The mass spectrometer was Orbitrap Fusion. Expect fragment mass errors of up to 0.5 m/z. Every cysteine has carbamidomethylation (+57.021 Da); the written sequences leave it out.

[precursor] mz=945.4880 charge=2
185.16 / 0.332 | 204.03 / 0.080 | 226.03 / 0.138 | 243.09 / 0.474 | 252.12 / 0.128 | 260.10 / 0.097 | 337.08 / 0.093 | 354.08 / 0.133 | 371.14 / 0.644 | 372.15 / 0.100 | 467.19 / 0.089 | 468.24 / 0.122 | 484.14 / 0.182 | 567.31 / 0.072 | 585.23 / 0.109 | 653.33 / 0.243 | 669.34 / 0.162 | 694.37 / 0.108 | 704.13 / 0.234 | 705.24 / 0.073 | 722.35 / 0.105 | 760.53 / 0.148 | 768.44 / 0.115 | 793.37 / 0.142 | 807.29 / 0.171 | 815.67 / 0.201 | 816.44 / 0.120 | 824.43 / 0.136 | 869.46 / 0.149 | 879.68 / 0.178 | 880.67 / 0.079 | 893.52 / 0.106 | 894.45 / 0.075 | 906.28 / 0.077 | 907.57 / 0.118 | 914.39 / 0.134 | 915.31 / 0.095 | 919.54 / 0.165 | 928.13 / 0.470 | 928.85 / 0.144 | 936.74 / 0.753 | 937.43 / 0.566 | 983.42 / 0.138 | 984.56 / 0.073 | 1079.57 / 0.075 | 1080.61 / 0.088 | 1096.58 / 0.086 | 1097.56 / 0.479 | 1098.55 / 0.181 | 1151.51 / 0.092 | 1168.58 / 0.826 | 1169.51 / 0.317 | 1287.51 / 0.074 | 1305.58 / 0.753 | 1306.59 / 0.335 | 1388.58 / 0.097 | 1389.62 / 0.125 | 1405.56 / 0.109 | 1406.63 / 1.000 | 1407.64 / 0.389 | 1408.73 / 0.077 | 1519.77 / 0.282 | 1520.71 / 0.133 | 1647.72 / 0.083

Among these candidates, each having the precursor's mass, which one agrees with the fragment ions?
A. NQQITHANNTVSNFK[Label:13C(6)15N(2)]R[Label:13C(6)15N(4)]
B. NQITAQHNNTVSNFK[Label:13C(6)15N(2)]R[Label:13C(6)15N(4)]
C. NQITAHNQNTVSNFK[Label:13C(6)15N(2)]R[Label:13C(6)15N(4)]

A. Ion matches (b and y): 23 for A, 12 for B and 10 for C.

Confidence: very high
Identified fragments:
185.16: y_1
468.24: y_3
669.34: y_5
768.44: y_6
869.46: y_7
983.42: y_8
1097.56: y_9
1168.58: y_10
1305.58: y_11
653.33: y_11++
1406.63: y_12
1519.77: y_13
760.53: y_13++
1647.72: y_14
824.43: y_14++
243.09: b_2
371.14: b_3
484.14: b_4
585.23: b_5
722.35: b_6
793.37: b_7
1079.57: y_9-H2O
1080.61: y_9-NH3
1151.51: y_10-NH3
1287.51: y_11-H2O
1388.58: y_12-H2O
1389.62: y_12-NH3
226.03: b_2-NH3
354.08: b_3-NH3
467.19: b_4-NH3
567.31: b_5-H2O
1405.56: b_13-NH3
694.37: a_6
936.74: p-H2O++
937.43: p-NH3++
372.15: b_3 isotope
984.56: y_8 isotope
1098.55: y_9 isotope
1169.51: y_10 isotope
1306.59: y_11 isotope
1407.64: y_12 isotope
1520.71: y_13 isotope